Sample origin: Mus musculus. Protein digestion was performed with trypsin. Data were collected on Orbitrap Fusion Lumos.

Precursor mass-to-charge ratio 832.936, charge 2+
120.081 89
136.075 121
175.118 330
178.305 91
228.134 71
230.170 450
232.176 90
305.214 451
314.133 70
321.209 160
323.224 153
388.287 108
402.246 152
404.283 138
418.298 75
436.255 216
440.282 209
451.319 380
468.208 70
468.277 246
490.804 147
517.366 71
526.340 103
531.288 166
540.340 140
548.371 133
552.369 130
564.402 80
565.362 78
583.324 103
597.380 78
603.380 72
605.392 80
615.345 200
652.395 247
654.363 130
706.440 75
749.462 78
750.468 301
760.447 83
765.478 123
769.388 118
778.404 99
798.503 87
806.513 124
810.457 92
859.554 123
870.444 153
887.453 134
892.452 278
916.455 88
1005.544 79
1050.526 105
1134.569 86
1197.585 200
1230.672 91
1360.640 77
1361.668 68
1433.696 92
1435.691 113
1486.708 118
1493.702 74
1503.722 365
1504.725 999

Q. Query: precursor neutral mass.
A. It comes to 1663.857 Da, via (m/z − 1.00728) × 2.

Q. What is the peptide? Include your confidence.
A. (+304.21)-YFYNLEENLR
Probability correct: 99%

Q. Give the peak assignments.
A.
- y1+, 175.12
- y3+, 402.25
- y4+, 531.29
- y7+, 887.45
- y8+, 1050.53
- y9+, 1197.59
- b1+, 468.28
- b2+, 615.35
- b3+, 778.40
- b4+, 892.45
- b5+, 1005.54
- b6+, 1134.57
- b8-NH3+, 1360.64
- a1+, 440.28
- imm F, 120.08
- imm Y, 136.08
- tag ion, 305.21

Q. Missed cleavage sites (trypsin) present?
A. The peptide contains none.

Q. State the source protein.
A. H-2 class II histocompatibility antigen, I-A beta chain (H2-Eb1, P18468), residues 57 to 66 (not unique: other genes encoding it, 4).